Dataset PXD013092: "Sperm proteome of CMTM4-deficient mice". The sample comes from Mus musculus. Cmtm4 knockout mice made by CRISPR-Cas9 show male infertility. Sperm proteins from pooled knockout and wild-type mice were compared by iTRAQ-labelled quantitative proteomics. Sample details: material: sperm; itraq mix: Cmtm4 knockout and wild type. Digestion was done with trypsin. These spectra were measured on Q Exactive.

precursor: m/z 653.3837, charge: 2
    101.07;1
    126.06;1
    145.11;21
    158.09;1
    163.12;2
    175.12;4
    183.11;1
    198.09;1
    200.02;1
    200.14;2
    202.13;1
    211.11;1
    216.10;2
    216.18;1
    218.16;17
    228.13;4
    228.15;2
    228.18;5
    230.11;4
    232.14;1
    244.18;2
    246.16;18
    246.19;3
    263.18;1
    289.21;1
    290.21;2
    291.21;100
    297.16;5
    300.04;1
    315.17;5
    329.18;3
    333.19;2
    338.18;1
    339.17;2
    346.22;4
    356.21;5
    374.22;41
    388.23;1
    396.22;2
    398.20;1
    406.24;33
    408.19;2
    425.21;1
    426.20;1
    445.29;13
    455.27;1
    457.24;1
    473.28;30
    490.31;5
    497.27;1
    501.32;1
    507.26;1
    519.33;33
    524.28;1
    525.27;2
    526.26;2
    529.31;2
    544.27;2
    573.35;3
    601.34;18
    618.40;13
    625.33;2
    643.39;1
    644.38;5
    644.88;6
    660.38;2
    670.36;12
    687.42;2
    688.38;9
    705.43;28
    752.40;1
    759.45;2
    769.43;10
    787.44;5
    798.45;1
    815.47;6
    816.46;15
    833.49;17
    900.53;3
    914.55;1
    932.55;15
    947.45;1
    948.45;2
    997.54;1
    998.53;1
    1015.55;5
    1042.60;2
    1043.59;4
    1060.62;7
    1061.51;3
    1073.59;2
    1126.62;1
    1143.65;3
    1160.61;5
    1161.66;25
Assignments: y1 (291.21); y2 (406.24); y3 (519.33); y4 (618.40); y5 (705.43); y6 (833.49); y7 (932.55); y8 (1060.62); b1 (246.16); b2 (374.22); b3 (473.28); b4 (601.34); b5 (688.38); b6 (787.44); b7 (900.53); b8 (1015.55); y2-18 (388.23); y3-18 (501.32); y5-18 (687.42); y6-18 (815.47); y6-17 (816.46); y7-18 (914.55); y8-18 (1042.60); y8-17 (1043.59); b2-18 (356.21); b3-18 (455.27); b5-18 (670.36); b6-18 (769.43); b8-18 (997.54); b8-17 (998.53); a1 (218.16); a2 (346.22); a3 (445.29); a4 (573.35); a5 (660.38); a6 (759.45); parent-18^2+ (644.38); parent-17^2+ (644.88); internal QS-18 (198.09); internal QV-28 (200.14); internal QS (216.10); internal QV (228.13); internal VQS-18 (297.16); internal VQS (315.17); immonium Q (101.07); whole tag (145.11)
Rank 1: [iTRAQ4plex]-TQVQSVIDK[iTRAQ4plex] 0.99
Modified residues: an iTRAQ 4-plex tag on the N-terminus and an iTRAQ 4-plex tag on K9
Molecular formula: C51[13C]6H100N14[15N]2O18
Calculated mass: 1304.7544 Da
Precursor mass error: -1.2 ppm
Intensity explained: 82%
Protein match: Apolipoprotein A-I (Apoa1, Q00623)
Species: Mus musculus
Order not fixed by the main ion series: none